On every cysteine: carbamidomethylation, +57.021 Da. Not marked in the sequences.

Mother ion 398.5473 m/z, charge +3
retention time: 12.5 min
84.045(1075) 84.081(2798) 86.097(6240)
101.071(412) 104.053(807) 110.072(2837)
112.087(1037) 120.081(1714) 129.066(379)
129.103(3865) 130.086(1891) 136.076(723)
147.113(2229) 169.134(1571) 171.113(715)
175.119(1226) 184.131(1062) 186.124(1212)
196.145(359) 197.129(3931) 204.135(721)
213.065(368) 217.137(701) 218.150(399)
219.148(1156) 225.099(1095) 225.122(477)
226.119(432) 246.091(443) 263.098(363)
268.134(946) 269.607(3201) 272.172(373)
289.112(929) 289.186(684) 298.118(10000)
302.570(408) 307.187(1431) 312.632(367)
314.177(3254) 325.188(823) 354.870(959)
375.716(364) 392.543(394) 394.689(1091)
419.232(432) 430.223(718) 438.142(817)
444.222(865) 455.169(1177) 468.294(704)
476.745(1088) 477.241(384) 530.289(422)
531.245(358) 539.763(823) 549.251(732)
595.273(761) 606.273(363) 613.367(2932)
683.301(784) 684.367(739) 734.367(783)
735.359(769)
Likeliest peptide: QLDSHPQVAAK
Reliability: near certain
PTMs: none
Calculated monoisotopic mass: 1192.6200 Da
Explained intensity: 39%
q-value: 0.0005
Species: Frankia alni
Order taken from the database: Q1-L2, P6-V8
Peaks accounted for: 147.113 y1; 218.150 y2; 289.186 y3; 613.367 y6; 307.187 y6 2+; 375.716 y7 2+; 419.232 y8 2+; 476.745 y9 2+; 129.103 y1-H2O; 130.086 y1-NH3; 225.122 b2-NH3; 394.689 b7-H2O 2+; 444.222 b8-H2O 2+; 101.071 a1; 392.543 parent-H2O 3+; 325.188 PQV internal; 84.045 imm. Q-NH3; 84.081 imm. K-NH3; 86.097 imm. L/I; 110.072 imm. H

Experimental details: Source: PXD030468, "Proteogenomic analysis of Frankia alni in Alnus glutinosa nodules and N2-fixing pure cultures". This sample is of Frankia alni origin. Sample conditions: strain: ACN14a. Digestion of the proteins employed trypsin. The spectra were recorded on Q Exactive HF.